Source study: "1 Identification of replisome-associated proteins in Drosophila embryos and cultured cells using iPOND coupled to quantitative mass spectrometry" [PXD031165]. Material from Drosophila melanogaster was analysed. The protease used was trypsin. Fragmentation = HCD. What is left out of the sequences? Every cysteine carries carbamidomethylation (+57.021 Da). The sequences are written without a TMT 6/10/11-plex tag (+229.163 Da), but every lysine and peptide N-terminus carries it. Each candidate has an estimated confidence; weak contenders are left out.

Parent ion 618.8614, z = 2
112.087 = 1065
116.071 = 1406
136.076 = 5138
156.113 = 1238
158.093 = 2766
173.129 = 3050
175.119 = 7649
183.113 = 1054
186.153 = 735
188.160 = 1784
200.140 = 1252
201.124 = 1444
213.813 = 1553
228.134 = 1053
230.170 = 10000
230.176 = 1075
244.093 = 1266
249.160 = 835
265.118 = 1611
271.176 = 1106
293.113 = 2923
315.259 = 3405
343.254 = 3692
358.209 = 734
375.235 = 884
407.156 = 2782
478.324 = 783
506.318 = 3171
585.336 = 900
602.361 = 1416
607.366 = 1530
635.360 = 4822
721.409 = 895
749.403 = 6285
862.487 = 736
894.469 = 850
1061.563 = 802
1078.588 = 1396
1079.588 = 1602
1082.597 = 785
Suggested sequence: LYENISLR (prob. 50%); IYENISLR (prob. 50%)
Precursor neutral mass: 1235.708 Da
Peak labels for the first candidate: {"175.119": "y1", "375.235": "y3", "602.361": "y5", "894.469": "y7", "343.254": "b1", "506.318": "b2", "635.360": "b3", "749.403": "b4", "862.487": "b5", "158.093": "y1-NH3", "271.176": "y2-NH3", "358.209": "y3-NH3", "585.336": "y5-NH3", "315.259": "a1", "478.324": "a2", "607.366": "a3", "721.409": "a4", "173.129": "internal IS-CO", "183.113": "internal IS-H2O", "200.140": "internal NI-CO", "201.124": "internal IS", "228.134": "internal NI", "244.093": "internal EN", "265.118": "internal YE-CO", "293.113": "internal YE", "407.156": "internal YEN", "112.087": "Imm-R-NH3", "136.076": "Imm-Y", "230.170": "cleaved tag"}